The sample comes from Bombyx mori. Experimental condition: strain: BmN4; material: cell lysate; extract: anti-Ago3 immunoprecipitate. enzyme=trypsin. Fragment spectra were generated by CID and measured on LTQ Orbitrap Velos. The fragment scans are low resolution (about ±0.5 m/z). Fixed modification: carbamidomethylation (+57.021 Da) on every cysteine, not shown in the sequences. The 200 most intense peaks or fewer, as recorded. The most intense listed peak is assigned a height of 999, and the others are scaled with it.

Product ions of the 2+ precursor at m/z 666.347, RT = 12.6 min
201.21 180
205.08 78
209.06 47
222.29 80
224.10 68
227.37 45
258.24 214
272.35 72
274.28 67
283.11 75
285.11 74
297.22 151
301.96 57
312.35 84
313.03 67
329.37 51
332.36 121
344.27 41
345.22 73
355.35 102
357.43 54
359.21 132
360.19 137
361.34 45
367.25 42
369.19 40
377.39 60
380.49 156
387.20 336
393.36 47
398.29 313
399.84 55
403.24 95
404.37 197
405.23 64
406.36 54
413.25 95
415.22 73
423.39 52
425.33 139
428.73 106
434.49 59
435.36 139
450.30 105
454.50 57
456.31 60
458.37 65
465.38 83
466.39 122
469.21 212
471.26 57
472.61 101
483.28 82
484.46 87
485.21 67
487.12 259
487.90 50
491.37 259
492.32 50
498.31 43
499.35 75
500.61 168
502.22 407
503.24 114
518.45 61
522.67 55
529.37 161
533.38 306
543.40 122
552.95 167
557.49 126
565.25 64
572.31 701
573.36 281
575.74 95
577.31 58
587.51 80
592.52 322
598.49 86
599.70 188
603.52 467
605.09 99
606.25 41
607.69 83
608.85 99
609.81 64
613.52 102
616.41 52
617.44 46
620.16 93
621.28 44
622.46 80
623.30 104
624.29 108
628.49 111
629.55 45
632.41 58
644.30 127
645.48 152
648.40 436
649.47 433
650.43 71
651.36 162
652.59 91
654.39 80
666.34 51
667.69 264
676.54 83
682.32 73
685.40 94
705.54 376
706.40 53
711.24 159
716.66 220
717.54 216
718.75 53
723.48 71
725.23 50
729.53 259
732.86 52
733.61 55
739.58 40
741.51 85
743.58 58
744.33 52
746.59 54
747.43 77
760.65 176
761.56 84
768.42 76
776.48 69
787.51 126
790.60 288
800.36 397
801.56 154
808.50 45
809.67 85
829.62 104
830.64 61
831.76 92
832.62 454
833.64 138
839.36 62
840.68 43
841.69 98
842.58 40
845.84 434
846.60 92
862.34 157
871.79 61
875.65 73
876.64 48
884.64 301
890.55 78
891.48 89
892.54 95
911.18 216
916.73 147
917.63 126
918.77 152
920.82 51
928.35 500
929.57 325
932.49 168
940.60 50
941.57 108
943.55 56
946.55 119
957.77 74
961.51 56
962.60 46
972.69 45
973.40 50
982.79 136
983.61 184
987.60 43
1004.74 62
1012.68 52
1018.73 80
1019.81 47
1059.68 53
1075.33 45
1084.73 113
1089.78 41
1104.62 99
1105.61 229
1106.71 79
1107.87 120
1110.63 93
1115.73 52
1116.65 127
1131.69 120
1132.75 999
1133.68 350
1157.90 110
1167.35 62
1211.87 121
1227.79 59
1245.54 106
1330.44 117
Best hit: AETGGAELTEVVR [confident]
Calculated monoisotopic mass: 1330.6729 Da
Cleavages seen: 8 of 12
Protein: Zinc finger protein on ecdysone puffs (A0A8R2APL5)
Taxon: Bombyx mori
Measured neutral mass: 1330.679 Da
Order not fixed by the main ion series: A1-E2, T3-G4, E10-V12
Annotation: 201.21 = b2; 355.35 = y3-H2O; 359.21 = b4; 398.29 = b5-H2O; 484.46 = y4-H2O; 502.22 = y4; 503.24 = y4 iso1; 603.52 = y5; 616.41 = b7; 716.66 = y6; 729.53 = b8; 845.84 = y7; 916.73 = y8; 941.57 = b10-H2O; 1012.68 = y10-H2O; 1131.69 = y11; 1157.90 = b12